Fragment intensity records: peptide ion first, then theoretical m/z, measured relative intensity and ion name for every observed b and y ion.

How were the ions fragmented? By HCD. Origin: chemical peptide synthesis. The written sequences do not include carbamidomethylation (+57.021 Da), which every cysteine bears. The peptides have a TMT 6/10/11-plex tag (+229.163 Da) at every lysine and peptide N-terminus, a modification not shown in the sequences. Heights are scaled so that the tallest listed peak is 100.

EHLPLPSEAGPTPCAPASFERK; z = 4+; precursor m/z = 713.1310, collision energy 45
248.639  6 b2++; 266.692  2 y2++; 305.182  10 b3++; 331.213  9 y3++; 353.708  9 b4++; 359.213  36 b1+;
376.276  15 y1+; 410.250  6 b5++; 464.582  1 y10+++; 496.272  100 b2+; 502.292  1 b7++; 532.309  12 y7++;
532.377  4 y2+; 567.827  11 y8++; 609.356  75 b3+; 647.842  12 y9++; 696.369  32 y10++; 706.409  11 b4+;
746.893  4 y11++; 795.419  2 y12++; 808.488  1 y4+; 819.493  15 b5+; 823.930  3 y13++; 859.448  2 y14++;
895.520  4 y5+; 966.557  3 y6+; 1003.577  1 b7+; 1063.610  23 y7+; 1132.620  1 b8+; 1134.647  8 y8+;
1237.620  4 b21++; 1294.677  5 y9+; 1391.730  11 y10+; 1492.778  2 y11+

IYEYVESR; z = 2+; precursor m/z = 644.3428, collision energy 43
175.119  50 y1+; 262.151  100 y2+; 343.254  40 b1+; 391.194  7 y3+; 490.262  5 y4+; 506.318  24 b2+;
635.360  80 b3+; 653.325  20 y5+; 782.368  6 y6+; 798.424  49 b4+; 897.492  14 b5+; 945.431  22 y7+;
1026.535  9 b6+

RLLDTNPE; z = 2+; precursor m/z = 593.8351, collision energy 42
148.060  3 y1+; 245.113  100 y2+; 364.237  68 b4++; 386.271  12 b1+; 414.761  6 b5++; 471.782  18 b6++;
499.355  2 b2+; 520.309  4 b7++; 612.439  5 b3+; 727.466  27 b4+; 828.514  6 b5+; 942.557  18 b6+

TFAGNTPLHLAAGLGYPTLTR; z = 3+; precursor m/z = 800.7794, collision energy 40
175.119  31 y1+; 276.167  4 y2+; 294.179  10 y5++; 331.218  18 b1+; 389.251  4 y3+; 478.286  20 b2+;
490.298  6 y4+; 549.323  33 b3+; 584.819  33 b9++; 587.351  22 y5+; 606.345  33 b4+; 641.361  10 b10++;
676.880  10 b11++; 712.398  4 b12++; 720.388  75 b5+; 740.909  4 b13++; 750.414  6 y6+; 807.436  24 y7+;
821.435  100 b6+; 918.488  8 b7+; 920.520  10 y8+; 977.541  43 y9+; 1031.572  100 b8+; 1048.579  51 y10+;
1119.616  92 y11+; 1232.700  57 y12+; 1369.759  16 y13+; 1482.843  6 y14+; 1579.896  2 y15+

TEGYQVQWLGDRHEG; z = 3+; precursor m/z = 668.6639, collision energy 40
249.625  2 y4++; 331.218  9 b1+; 335.649  2 y6++; 342.141  18 y3+; 392.191  2 y7++; 460.260  23 b2+;
498.242  28 y4+; 517.282  99 b3+; 613.269  5 y5+; 670.290  51 y6+; 680.345  89 b4+; 783.374  43 y7+;
808.404  100 b5+; 831.925  1 b12++; 907.472  27 b6+; 969.454  43 y8+; 1035.531  18 b7+; 1097.512  15 y9+;
1196.581  6 y10+

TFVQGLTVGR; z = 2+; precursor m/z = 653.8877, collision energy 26
175.119  36 y1+; 232.140  9 y2+; 331.218  58 b1+; 432.257  8 y4+; 478.286  37 b2+; 488.782  24 y9++;
545.341  5 y5+; 577.355  36 b3+; 602.362  25 y6+; 705.413  36 b4+; 730.421  36 y7+; 762.435  27 b5+;
829.489  31 y8+; 875.519  32 b6+; 976.557  100 y9+; 1075.635  14 b8+; 1132.656  29 b9+

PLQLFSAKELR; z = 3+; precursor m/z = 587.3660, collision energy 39
175.119  100 y1+; 288.203  46 y2+; 387.755  2 y4++; 417.246  14 y3+; 423.274  4 y5++; 440.307  27 b2+;
466.790  6 y6++; 540.324  10 y7++; 568.366  51 b3+; 596.866  14 y8++; 660.896  18 y9++; 672.426  16 b8++;
681.450  32 b4+; 717.438  12 y10++; 736.948  54 b9++; 774.503  6 y4+; 793.490  40 b10++; 828.518  9 b5+;
845.541  4 y5+; 915.550  10 b6+; 932.573  10 y6+; 1079.641  11 y7+; 1192.725  6 y8+

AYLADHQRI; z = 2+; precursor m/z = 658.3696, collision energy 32
288.203  4 y2+; 301.207  18 b1+; 416.262  5 y3+; 464.271  10 b2+; 514.772  10 b7++; 553.320  100 y4+;
577.355  7 b3+; 592.822  25 b8++; 648.392  6 b4+; 739.385  8 y6+; 763.419  98 b5+; 852.469  8 y7+;
900.478  6 b6+; 1015.532  12 y8+

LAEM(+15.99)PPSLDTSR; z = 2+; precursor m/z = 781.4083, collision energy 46
175.119  63 y1+; 262.151  14 y2+; 343.254  65 b1+; 363.199  100 y3+; 414.291  64 b2+; 478.226  6 y4+;
510.245  29 y9++; 543.334  85 b3+; 591.310  7 y5+; 678.342  5 y6+; 690.369  11 b4+; 775.394  10 y7+;
872.447  26 y8+

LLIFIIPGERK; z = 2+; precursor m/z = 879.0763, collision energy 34
343.254  73 b1+; 376.276  55 y1+; 456.338  100 b2+; 532.377  18 y2+; 569.422  78 b3+; 594.869  4 y8++;
691.442  9 b10++; 707.953  7 y10++; 716.491  50 b4+; 815.494  77 y5+; 829.575  50 b5+; 928.578  34 y6+;
942.659  43 b6+; 1041.662  26 y7+; 1188.730  52 y8+; 1301.814  29 y9+; 1414.898  18 y10+

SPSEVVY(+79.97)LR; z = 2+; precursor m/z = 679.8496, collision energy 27
175.119  46 y1+; 288.203  7 y2+; 317.202  100 b1+; 414.255  2 b2+; 501.287  4 b3+; 521.752  6 y8++;
531.233  8 y3+; 630.330  23 b4+; 729.398  26 b5+; 828.466  14 b6+; 945.444  2 y7+; 1042.497  40 y8+;
1071.496  6 b7+; 1184.580  13 b8+

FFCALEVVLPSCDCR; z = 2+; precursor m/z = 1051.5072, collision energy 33
175.119  9 y1+; 335.150  100 y2+; 377.239  40 b1+; 450.177  3 y3+; 524.307  23 b2+; 610.207  3 y4+;
684.338  19 b3+; 697.239  3 y5+; 755.375  26 b4+; 794.292  59 y6+; 868.459  26 b5+; 907.376  27 y7+;
997.501  48 b6+; 1006.444  29 y8+; 1096.570  34 b7+; 1105.513  20 y9+; 1195.638  35 b8+; 1234.555  14 y10+;
1308.722  24 b9+; 1347.640  10 y11+; 1418.677  8 y12+; 1578.707  6 y13+; 1725.776  6 y14+; 1767.865  2 b13+

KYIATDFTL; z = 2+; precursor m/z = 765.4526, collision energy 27
233.150  9 y2+; 380.218  2 y3+; 467.810  9 b4++; 518.334  10 b5++; 575.847  100 b6++; 587.428  3 b1+;
596.293  1 y5+; 649.381  67 b7++; 667.330  1 y6+; 699.905  92 b8++; 750.491  2 b2+; 863.576  4 b3+;
934.613  4 b4+; 1035.660  2 b5+; 1150.687  4 b6+; 1297.756  3 b7+

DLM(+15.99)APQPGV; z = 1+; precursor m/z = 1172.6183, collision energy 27
272.160  16 y3+; 345.197  6 b1+; 458.281  12 b2+; 497.272  18 y5+; 568.309  11 y6+; 605.317  31 b3+;
676.354  100 b4+; 715.344  3 y7+; 773.406  6 b5+; 828.428  3 y8+; 901.465  90 b6+; 998.518  2 b7+;
1055.539  8 b8+